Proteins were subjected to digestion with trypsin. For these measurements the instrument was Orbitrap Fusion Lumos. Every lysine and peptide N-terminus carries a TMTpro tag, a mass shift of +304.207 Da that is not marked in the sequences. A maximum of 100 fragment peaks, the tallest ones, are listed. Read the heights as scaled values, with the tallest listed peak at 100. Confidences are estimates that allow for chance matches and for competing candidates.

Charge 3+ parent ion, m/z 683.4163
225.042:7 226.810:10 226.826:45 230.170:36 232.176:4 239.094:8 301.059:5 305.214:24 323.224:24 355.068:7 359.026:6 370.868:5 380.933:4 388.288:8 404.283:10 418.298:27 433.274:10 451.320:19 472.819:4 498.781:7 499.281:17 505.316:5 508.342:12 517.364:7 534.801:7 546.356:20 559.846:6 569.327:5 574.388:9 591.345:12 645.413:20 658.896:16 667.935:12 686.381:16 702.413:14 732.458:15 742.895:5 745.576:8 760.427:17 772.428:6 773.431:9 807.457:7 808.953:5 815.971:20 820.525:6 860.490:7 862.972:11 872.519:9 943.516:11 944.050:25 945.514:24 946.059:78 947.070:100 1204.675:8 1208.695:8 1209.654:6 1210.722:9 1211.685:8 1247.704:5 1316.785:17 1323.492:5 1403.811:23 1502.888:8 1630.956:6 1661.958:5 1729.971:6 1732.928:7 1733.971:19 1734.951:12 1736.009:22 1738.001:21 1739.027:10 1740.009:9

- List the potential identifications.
  IQVSPTKPLATQ(+0.98)R
Assignment confidence: 95%

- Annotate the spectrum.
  {"305.214": "tag ion", "418.298": "b1+", "546.356": "b2+", "559.846": "y7++", "658.896": "y9++", "686.381": "y6+", "702.413": "y10++", "732.458": "b4+", "807.457": "y12-NH3++", "815.971": "y12++", "1316.785": "y9+", "1403.811": "y10+", "1502.888": "y11+", "1630.956": "y12+"}

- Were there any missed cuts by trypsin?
  Missed cleavages: none.

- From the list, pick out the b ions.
  b1, b2 and b4.

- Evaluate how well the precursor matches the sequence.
  Against the calculated m/z of 683.4168, the error is -0.8 ppm.